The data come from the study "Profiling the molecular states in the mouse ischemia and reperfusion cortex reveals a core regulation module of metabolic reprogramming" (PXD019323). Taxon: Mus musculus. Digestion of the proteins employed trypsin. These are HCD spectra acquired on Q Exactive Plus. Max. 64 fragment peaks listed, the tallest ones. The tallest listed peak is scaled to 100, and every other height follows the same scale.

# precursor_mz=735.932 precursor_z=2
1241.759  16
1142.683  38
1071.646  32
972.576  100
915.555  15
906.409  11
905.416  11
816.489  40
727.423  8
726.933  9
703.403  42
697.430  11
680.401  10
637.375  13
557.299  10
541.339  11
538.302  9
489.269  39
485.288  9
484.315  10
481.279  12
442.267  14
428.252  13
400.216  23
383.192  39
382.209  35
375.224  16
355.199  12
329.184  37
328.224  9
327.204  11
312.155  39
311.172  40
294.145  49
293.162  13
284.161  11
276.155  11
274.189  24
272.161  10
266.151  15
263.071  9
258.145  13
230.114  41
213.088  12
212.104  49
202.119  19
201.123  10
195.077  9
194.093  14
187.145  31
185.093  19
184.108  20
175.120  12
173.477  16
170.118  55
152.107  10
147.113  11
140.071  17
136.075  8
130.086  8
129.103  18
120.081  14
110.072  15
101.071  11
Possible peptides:
  QTVAVGVIK(hib)NVEK (confidence 0.90)
Calculated monoisotopic mass: 1469.8453 Da
Bond coverage: 11 of 12
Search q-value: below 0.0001
Source protein: Elongation factor 1-alpha 2 (Eef1a2, P62631)
Species: Mus musculus
Peak identities:
| m/z | ion |
|---|---|
| 101.071 | a1 |
| 129.103 | y1-18 |
| 130.086 | y1-17 |
| 147.113 | y1 |
| 201.123 | internal TV |
| 202.119 | a2 |
| 212.104 | b2-18 |
| 213.088 | b2-17 |
| 230.114 | b2 |
| 258.145 | y2-18 |
| 272.161 | internal TVA |
| 276.155 | y2 |
| 311.172 | b3-18 |
| 312.155 | b3-17 |
| 327.204 | internal VAVG |
| 328.224 | internal IK(hib) |
| 329.184 | b3 |
| 375.224 | y3 |
| 382.209 | b4-18 |
| 383.192 | b4-17 |
| 400.216 | b4 |
| 428.252 | internal K(hib)NV |
| 442.267 | internal IK(hib)N |
| 481.279 | b5-18 |
| 484.315 | internal GVIK(hib) |
| 489.269 | y4 |
| 538.302 | b6-18 |
| 541.339 | internal VIK(hib)N |
| 557.299 | internal K(hib)NVE |
| 637.375 | b7-18 |
| 703.403 | y5 |
| 726.933 | parent-18^2 |
| 727.423 | parent-17^2 |
| 816.489 | y6 |
| 915.555 | y7 |
| 972.576 | y8 |
| 1071.646 | y9 |
| 1142.683 | y10 |
| 1241.759 | y11 |